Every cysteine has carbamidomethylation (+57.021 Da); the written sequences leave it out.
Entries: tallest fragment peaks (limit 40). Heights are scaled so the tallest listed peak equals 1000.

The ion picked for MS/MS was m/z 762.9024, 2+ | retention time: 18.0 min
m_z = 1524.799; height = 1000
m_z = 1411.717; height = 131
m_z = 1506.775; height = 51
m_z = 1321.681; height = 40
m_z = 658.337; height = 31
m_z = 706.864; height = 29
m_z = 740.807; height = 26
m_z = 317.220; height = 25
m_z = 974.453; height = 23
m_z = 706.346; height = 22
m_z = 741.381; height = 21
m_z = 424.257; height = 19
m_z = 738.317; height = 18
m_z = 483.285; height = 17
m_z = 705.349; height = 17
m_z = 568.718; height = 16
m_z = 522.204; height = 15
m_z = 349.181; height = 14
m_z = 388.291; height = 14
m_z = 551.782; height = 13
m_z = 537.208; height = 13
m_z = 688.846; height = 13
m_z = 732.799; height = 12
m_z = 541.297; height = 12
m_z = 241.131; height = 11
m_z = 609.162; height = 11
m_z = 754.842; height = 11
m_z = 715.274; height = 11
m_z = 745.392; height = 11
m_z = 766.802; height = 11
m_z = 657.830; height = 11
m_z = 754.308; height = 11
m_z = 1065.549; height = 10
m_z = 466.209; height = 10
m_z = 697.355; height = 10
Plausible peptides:
1. LPNVDATRPEDLGK [0.85]
2. another sequence or form [0.15]
Formula: C65H109N19O23; Calculated mass: 1523.7944 Da; Mass error: -2.7 ppm; Bonds covered: 6 of 13; From protein: MotA/TolQ/ExbB proton channel (Amuc_0548, B2UP16); Location: 120-133
Explained peaks: 1524.80 p, 1411.72 y13, 1321.68 b12, 658.34 y6, 317.22 y3, 424.26 b4, 657.83 y12^2, 697.36 y13-H2O^2

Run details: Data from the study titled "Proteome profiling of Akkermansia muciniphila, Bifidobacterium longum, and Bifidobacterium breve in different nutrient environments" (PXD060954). The sample is from Akkermansia muciniphila ATCC BAA-835. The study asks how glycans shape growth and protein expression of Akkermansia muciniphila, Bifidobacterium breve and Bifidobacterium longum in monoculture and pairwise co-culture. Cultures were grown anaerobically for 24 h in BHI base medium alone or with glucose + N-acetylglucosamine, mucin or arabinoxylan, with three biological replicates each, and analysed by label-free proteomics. Proteolysis was carried out with trypsin. The data come from timsTOF Pro.